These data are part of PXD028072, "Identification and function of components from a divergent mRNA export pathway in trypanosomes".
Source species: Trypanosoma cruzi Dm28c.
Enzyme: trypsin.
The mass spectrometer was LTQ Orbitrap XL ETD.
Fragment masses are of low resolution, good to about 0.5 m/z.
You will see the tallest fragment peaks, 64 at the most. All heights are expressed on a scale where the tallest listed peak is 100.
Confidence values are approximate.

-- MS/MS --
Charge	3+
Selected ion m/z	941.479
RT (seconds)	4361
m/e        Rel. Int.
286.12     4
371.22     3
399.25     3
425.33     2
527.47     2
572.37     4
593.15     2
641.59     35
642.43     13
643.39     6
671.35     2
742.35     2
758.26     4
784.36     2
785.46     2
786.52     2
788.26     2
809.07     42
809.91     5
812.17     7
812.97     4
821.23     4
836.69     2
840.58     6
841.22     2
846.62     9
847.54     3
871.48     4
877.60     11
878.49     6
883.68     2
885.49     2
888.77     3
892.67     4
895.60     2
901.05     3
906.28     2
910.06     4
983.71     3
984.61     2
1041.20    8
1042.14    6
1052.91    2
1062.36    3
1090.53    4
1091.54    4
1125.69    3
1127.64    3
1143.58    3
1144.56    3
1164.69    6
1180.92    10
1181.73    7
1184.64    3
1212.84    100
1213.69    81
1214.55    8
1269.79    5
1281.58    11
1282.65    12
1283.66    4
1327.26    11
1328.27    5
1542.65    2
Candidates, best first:
* GLDLPM(+15.99)VDLVIQC(+57.02)APPTDIDAFIHR: 99%
Backbone bonds with an ion: 11 of 24 | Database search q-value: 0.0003 | From protein: RNA helicase (TCDM_07268, V5BEY7) | Location: 368-392 | Precursor neutral mass: 2821.415 Da | Residues whose order the peaks leave open: G1-D3, P5-V7, L9-V10, I11-A14, P16-D18, D20-A21, I23-R25
Annotation: b(3) 286.12 | b(4) 399.25 | y(3) 425.33 | y(4) 572.37 | y(11)++ 641.59 | b(7) 742.35 | y(6) 758.26 | y(21)+++ 809.07 | y(22)+++ 846.62 | y(7) 871.48 | y(15)++ 877.60 | y(17)++ 983.71 | y(18)++ 1041.20 | y(10) 1184.64 | y(21)++ 1212.84 | y(11) 1281.58 | a(12) 1282.65